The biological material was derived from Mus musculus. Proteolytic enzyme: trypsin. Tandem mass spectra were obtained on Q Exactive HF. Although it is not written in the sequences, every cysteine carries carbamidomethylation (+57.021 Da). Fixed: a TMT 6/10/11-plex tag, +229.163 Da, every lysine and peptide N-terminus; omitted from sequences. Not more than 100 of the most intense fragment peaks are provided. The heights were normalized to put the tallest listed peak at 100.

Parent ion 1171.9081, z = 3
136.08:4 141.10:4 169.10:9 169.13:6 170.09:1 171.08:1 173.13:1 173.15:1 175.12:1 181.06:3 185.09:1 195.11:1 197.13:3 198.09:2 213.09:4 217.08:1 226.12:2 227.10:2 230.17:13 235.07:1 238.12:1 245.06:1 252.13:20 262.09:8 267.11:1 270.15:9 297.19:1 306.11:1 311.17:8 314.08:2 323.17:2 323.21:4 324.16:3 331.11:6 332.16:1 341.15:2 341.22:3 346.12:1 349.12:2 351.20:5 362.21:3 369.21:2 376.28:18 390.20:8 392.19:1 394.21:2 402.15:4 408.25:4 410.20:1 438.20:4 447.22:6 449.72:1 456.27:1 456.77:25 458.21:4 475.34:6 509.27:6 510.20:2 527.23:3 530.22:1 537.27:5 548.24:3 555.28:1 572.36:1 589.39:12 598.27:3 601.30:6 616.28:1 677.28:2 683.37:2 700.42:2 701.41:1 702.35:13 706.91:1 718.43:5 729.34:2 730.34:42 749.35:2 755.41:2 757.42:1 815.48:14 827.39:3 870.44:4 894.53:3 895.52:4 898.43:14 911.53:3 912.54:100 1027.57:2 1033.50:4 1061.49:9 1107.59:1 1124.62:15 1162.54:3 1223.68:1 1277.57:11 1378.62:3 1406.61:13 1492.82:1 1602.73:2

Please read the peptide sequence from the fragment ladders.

Neutral precursor mass: 3512.702 Da, from m/z 1171.9081 at charge 3+.

For the y series, read from the C-terminus and start from water plus a proton (19.018):
y1 376.28: +357.26 = K(+229.16)
y2 475.34: +99.06 = V
y3 589.39: +114.05 = N
y4 718.43: +129.04 = E
y5 815.48: +97.05 = P
y6 912.54: +97.06 = P
y7 1027.57: +115.03 = D
y8 1124.62: +97.05 = P
y9 1223.68: +99.06 = V
y(n) 1492.82: +269.14 = a stretch of undetermined residues
Interval from the last y ion to the full peptide (MH+): 2020.89 = a stretch of undetermined residues

The b series is read from the N-terminus and starts from a proton (1.007):
b1 390.20: +389.19 = C(+57.02) with the terminal +229.16
b2 447.22: +57.02 = G
b4 601.30: +154.08 = a gap that could be G + P
b5 730.34: +129.04 = E
b6 827.39: +97.05 = P
b7 898.43: +71.04 = A
b8 1061.49: +163.06 = Y
b9 1162.54: +101.05 = T
b10 1277.57: +115.03 = D
b11 1406.61: +129.04 = E
b13 1602.73: +196.12 = a gap that could be P + V

Given the precursor mass, the b ion at 1602.73 and the y ion at 1492.82 break bonds that are 419.17 apart: a stretch of undetermined residues

That gives CG[154.08]EPAYTDE[196.12][419.17][269.14]VPDPPENVK; these steps do not settle the rest.

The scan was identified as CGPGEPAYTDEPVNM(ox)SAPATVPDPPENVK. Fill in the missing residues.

154.08 = PG (calculated 154.074)
196.12 = PV (calculated 196.121)
419.17 = NM(ox)SA (calculated 419.147)
269.14 = PAT (calculated 269.138)
The whole peptide comes to 3512.685 Da, against 3512.702 measured.

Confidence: confident
Annotated peaks:
376.28 y1
475.34 y2
589.39 y3
718.43 y4
815.48 y5
408.25 y5++
912.54 y6
456.77 y6++
1027.57 y7
1124.62 y8
1223.68 y9
1492.82 y12
390.20 b1
447.22 b2
601.30 b4
730.34 b5
827.39 b6
898.43 b7
1061.49 b8
1162.54 b9
1277.57 b10
1406.61 b11
1602.73 b13
572.36 y3-NH3
700.42 y4-H2O
701.41 y4-NH3
351.20 y4-NH3++
894.53 y6-H2O
895.52 y6-NH3
1107.59 y8-NH3
362.21 a1
702.35 a5
870.44 a7
1033.50 a8
1378.62 a11
141.10 internal PA-CO
169.10 internal PA
169.13 internal PV-CO
185.09 internal PD-CO
195.11 internal PP
197.13 internal PV
213.09 internal PD
217.08 internal TD
227.10 internal EP
235.07 internal M(ox)S
252.13 internal PAT-H2O
262.09 internal NM(ox)
270.15 internal PAT
306.11 internal M(ox)SA
311.17 internal PVN
324.16 internal PPE
331.11 internal NM(ox)S-H2O
332.16 internal PAY
341.15 internal PEN
346.12 internal TDE
349.12 internal NM(ox)S
369.21 internal PATV
438.20 internal PPEN
458.21 internal PVNM(ox)
537.27 internal PPENV
548.24 internal PAYTD
616.28 internal PVNM(ox)SA
677.28 internal PAYTDE
136.08 immonium Y
230.17 cleaved tag